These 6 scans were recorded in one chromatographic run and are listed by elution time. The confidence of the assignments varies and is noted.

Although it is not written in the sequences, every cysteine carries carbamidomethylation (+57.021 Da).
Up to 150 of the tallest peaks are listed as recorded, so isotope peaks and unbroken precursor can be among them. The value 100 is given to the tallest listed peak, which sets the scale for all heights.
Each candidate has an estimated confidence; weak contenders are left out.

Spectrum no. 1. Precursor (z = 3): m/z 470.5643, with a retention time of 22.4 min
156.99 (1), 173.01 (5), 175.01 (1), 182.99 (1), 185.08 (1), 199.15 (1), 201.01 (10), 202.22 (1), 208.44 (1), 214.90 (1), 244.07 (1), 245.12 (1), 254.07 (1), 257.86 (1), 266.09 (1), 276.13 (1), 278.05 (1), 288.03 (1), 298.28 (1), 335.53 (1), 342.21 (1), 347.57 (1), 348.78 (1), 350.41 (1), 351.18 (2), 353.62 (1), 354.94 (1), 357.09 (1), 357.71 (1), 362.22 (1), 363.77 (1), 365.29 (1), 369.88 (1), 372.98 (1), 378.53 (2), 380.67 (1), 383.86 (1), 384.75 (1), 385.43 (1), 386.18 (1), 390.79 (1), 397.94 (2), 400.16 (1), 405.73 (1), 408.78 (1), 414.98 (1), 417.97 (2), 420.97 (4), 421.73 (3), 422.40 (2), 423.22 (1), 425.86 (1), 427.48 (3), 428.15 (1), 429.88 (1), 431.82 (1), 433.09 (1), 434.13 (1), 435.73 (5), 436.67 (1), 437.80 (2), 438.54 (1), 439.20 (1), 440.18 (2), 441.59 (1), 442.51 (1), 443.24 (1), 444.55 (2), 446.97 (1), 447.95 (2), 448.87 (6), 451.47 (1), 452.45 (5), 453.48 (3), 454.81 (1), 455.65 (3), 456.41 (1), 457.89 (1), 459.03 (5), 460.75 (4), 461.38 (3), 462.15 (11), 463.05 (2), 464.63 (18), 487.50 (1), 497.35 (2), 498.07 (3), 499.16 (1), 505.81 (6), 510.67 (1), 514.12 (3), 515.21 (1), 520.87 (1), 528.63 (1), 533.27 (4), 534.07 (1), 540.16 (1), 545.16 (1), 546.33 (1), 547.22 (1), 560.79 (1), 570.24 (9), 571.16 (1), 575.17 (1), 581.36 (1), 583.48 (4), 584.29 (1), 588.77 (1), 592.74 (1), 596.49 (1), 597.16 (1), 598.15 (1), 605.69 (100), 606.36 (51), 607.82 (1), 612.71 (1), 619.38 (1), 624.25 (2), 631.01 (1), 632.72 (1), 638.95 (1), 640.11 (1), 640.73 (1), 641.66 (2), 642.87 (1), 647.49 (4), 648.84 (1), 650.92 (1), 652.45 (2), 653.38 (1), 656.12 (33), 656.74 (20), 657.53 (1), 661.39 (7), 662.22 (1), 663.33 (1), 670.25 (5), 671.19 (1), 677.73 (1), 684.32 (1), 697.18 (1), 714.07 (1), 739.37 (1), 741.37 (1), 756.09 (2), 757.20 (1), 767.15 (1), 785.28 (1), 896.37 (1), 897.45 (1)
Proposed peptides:
1. AEAEGPGGGGGGLQPR: 40%
Ion assignments:
a(2) 173.01
b(2) 201.01
b(11)^2 420.97
p-18^3 464.63
y(14)^2 605.69

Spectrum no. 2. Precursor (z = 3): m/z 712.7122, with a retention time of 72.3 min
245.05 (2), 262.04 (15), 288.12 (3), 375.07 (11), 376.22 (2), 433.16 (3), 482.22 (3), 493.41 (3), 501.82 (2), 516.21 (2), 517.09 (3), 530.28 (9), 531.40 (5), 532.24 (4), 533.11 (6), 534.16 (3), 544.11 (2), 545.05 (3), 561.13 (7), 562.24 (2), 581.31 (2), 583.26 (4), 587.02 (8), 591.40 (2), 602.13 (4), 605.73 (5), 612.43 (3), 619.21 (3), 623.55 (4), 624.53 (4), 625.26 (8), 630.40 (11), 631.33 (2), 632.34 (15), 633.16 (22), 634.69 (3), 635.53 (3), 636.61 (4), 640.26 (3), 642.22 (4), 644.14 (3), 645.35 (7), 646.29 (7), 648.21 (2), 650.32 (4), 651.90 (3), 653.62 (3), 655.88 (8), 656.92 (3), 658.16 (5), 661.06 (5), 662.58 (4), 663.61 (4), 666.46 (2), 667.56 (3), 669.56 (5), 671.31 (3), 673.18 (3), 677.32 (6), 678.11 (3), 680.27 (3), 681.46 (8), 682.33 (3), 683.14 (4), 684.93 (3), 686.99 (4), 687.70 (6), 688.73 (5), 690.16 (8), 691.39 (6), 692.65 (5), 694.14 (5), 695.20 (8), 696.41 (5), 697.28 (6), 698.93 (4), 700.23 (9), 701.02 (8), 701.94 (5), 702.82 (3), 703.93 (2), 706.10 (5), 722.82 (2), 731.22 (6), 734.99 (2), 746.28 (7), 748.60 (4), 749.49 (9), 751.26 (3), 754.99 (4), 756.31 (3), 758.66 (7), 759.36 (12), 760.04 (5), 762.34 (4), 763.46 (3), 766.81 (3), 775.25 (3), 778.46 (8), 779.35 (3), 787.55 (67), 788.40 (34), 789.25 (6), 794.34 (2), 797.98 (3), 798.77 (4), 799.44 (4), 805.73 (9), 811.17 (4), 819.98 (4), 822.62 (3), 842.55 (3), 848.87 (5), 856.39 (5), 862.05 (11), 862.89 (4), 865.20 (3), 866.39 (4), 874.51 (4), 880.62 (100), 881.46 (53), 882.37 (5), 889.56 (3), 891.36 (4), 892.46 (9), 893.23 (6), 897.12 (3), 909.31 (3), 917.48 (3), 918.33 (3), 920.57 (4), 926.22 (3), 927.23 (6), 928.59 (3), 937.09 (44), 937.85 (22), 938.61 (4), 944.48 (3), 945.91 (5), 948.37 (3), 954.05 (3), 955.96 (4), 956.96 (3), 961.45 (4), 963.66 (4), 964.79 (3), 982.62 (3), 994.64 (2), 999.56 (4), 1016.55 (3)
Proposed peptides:
1. LLQADREHLPVKPDTM(ox)EK: 65%
Ion assignments:
y(10)^2 or b(10)^2 587.02
b(13)^2 749.49

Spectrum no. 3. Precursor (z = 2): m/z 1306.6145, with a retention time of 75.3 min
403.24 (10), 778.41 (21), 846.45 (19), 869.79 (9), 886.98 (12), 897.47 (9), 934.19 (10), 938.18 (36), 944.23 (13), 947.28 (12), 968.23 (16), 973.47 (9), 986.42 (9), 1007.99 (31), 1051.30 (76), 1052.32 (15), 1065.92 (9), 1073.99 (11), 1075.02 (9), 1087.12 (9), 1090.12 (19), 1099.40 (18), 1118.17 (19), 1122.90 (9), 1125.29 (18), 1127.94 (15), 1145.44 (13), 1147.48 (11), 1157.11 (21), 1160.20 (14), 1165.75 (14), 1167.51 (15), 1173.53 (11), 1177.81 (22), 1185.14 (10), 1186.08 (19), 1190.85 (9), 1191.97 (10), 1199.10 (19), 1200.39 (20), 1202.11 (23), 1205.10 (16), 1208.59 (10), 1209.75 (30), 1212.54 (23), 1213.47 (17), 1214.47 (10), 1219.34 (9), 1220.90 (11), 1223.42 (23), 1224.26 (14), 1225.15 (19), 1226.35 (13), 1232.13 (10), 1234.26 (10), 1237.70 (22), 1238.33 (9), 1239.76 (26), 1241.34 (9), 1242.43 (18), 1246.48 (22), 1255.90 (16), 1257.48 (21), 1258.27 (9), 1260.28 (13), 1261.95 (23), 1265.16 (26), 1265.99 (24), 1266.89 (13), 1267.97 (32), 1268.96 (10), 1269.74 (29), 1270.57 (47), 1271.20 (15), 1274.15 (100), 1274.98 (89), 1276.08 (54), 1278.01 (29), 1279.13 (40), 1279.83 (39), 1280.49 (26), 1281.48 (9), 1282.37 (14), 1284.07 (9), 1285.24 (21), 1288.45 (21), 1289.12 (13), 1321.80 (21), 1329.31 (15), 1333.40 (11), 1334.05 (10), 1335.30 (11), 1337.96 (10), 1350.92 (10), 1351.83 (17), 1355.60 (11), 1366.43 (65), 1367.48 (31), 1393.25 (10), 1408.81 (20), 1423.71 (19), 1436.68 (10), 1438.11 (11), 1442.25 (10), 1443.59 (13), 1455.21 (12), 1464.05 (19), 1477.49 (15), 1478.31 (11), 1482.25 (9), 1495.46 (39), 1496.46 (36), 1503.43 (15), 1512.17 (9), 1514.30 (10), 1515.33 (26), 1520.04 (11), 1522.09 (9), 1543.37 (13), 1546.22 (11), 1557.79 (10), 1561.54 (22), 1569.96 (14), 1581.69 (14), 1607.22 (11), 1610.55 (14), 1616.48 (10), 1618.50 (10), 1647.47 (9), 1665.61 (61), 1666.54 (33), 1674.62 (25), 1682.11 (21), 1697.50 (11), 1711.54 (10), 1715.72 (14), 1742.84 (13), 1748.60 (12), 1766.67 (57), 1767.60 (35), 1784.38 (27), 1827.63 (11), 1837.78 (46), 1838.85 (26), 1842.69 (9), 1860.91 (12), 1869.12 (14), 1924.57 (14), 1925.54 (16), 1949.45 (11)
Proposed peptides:
1. LECIATSATGLESDILCDSVEGGSK: 90%
Molecular formula: C106H178N28O44S2; Explained intensity: 25%; Bond coverage: 8 of 24; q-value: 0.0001
Ion assignments:
y(9) 938.18
b(9) 947.28
y(10) 1051.30
y(10) M+1 1052.32
b(11)-18 1099.40
b(12) 1246.48
b(13) 1333.40
y(13) 1366.43
y(13) M+1 1367.48
y(14)-18 1477.49
y(14)-18 M+1 1478.31
y(14) 1495.46
y(14) M+1 1496.46
b(15) 1561.54
y(16) 1665.61
y(16) M+1 1666.54
b(16) 1674.62
y(17)-18 1748.60
y(17) 1766.67
y(17) M+1 1767.60
y(18) 1837.78
y(18) M+1 1838.85

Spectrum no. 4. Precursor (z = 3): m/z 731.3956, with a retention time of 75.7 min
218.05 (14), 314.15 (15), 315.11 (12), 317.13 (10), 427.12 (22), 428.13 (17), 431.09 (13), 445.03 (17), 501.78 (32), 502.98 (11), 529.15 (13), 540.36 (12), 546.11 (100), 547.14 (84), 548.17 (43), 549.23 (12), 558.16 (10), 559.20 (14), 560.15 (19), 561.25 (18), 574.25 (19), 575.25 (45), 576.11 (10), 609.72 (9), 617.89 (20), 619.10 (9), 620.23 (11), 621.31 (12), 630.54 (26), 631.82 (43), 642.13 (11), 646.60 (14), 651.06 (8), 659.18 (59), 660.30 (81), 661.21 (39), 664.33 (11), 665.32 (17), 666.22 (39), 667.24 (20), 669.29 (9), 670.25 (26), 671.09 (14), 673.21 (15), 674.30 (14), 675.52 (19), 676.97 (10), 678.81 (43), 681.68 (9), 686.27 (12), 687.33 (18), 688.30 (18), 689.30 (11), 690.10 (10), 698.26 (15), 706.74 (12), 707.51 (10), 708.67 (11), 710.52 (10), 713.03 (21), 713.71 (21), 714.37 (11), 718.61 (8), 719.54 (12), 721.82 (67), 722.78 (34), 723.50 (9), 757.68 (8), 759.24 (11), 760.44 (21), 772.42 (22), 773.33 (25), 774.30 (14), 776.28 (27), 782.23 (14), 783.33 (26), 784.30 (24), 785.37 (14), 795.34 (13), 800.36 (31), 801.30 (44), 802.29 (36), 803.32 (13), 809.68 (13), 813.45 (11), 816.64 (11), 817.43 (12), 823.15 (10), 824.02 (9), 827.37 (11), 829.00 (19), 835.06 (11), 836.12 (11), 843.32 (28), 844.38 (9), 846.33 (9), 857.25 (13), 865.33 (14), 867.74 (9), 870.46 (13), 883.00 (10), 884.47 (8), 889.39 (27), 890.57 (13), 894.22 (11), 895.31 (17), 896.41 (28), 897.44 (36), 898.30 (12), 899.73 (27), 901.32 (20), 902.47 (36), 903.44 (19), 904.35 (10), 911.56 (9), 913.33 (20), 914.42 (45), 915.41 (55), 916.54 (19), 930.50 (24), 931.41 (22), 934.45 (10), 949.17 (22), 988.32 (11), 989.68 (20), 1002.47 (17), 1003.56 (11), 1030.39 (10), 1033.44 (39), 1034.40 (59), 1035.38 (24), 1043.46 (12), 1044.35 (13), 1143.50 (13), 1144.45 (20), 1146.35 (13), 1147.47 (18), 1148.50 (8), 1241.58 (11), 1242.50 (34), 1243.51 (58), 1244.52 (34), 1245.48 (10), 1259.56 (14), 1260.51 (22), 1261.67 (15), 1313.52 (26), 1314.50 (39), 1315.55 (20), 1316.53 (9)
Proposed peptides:
1. TGHVEIVEHFLSLGLDINAK: 99%
Molecular formula: C99H158N26O30; Explained intensity: 14%; Bond coverage: 12 of 19; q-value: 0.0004
Ion assignments:
y(2) 218.05
b(9)^2 501.78
y(5) 560.15
b(10)^2 575.25
b(11)^2 631.82
b(18)^3 659.18
y(12)^2 664.33
b(12)^2 675.52
y(18)^3 678.81
b(14)^2 760.44
y(15)^2 835.06
y(16)^2 899.73
y(9) 930.50
y(17)^2 949.17
b(9) 1002.47
b(9) M+1 1003.56

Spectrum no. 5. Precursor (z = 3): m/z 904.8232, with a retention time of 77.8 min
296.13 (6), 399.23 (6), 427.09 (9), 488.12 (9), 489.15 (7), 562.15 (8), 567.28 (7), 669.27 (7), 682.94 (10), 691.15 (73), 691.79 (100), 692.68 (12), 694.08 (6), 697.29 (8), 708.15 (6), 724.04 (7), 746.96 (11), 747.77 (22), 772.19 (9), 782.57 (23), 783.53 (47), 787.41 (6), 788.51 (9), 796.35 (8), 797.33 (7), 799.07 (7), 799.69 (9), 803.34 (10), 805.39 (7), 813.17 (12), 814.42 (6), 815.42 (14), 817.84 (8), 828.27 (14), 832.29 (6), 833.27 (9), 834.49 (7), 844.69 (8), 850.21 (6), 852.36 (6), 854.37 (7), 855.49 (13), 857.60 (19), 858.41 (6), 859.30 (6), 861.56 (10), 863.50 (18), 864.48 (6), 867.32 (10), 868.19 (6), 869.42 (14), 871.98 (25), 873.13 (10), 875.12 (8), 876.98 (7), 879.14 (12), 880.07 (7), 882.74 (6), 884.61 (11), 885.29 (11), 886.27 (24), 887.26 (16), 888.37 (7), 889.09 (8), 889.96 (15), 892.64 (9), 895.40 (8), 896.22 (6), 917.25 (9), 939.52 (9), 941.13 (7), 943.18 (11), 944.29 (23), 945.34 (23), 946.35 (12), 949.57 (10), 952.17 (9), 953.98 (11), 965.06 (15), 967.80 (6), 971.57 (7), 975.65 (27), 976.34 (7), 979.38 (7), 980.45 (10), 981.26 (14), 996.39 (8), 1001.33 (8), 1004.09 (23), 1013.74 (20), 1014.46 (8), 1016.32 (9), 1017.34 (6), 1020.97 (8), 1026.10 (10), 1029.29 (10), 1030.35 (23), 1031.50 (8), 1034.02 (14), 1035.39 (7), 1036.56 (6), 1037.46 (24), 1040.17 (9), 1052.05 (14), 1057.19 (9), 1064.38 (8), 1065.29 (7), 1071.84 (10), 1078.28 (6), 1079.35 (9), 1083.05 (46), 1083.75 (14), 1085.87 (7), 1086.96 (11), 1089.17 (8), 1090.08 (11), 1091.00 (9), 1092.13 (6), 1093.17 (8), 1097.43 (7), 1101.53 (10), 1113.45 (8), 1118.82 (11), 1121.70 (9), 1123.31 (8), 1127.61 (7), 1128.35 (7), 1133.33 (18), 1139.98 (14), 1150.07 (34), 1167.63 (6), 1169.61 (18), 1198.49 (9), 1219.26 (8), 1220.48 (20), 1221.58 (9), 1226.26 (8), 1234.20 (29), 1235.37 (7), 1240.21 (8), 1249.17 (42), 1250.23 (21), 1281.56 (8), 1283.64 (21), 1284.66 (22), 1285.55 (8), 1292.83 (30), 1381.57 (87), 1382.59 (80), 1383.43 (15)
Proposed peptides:
1. KSPTGPLDRDALLQYLEQQALEVK: 99%
Molecular formula: C120H198N32O39; Explained intensity: 15%; Bond coverage: 12 of 23; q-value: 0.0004
Ion assignments:
b(3)-17 296.13
y(4) 488.12
b(13)^2 682.94
b(14)^2 746.96
b(8) 796.35
y(7) 815.42
b(16)^2 885.29
b(17)^2 949.57
b(18)^2 1013.74
y(20)^2 1150.07
b(21)^2 1169.61
y(10) 1220.48
y(10) M+1 1221.58
b(22)^2 1234.20
y(22)^2 1249.17
b(23)^2 or y(23)-18^2 1283.64
y(23)^2 1292.83

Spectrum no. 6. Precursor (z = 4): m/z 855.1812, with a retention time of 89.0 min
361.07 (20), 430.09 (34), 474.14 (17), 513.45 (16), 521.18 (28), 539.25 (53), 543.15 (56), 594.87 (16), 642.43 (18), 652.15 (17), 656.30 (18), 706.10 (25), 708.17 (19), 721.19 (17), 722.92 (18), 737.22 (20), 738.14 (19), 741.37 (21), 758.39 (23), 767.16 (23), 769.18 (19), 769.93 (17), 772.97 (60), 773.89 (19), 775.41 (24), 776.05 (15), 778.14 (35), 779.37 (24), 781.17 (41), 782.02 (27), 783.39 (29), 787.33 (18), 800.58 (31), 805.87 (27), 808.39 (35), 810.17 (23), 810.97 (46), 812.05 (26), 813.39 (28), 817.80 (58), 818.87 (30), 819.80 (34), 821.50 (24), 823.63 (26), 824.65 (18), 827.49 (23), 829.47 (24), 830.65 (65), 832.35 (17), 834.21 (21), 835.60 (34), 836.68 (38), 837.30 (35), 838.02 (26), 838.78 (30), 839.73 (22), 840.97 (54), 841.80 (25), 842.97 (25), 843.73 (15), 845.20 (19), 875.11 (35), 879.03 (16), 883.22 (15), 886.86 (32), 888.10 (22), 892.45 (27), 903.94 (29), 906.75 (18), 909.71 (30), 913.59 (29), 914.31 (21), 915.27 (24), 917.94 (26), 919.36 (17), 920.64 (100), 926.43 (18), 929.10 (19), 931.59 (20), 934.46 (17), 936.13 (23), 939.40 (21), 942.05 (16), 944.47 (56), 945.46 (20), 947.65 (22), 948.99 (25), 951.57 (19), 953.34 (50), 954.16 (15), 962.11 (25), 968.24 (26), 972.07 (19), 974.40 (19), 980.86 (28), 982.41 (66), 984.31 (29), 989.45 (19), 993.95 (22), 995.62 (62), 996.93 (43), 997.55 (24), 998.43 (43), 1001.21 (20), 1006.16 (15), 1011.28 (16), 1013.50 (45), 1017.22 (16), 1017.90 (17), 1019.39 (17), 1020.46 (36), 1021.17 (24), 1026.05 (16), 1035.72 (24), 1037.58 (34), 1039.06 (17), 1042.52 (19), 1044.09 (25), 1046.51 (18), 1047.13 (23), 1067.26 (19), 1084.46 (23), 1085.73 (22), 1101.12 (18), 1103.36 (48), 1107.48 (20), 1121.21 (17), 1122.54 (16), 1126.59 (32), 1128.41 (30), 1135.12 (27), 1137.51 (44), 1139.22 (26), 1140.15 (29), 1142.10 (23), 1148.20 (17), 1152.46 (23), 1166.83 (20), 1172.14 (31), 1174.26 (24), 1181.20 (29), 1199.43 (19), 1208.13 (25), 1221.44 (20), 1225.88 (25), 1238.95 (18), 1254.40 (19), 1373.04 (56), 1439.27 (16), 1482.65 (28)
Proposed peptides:
1. MTGQPTITFPISHTMLDEDGTSLNSSILAALR: 90%
Molecular formula: C147H241N39O50S2; Explained intensity: 11%; Bond coverage: 9 of 31; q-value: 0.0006
Ion assignments:
y(4) 430.09
y(5) 543.15
y(6) 656.30
y(8) 830.65
b(16)^2 or y(17)-18^2 879.03
y(9) 944.47
y(9) M+1 945.46
y(18)^2 953.34
b(18)^2 or y(28)^3 1001.21
b(21)^2 1137.51
b(22)^2 1181.20
y(23)^2 1221.44

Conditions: Enzyme used for proteolysis: trypsin. The experiment used CID for fragmentation. Fragment tolerance: 0.5 m/z.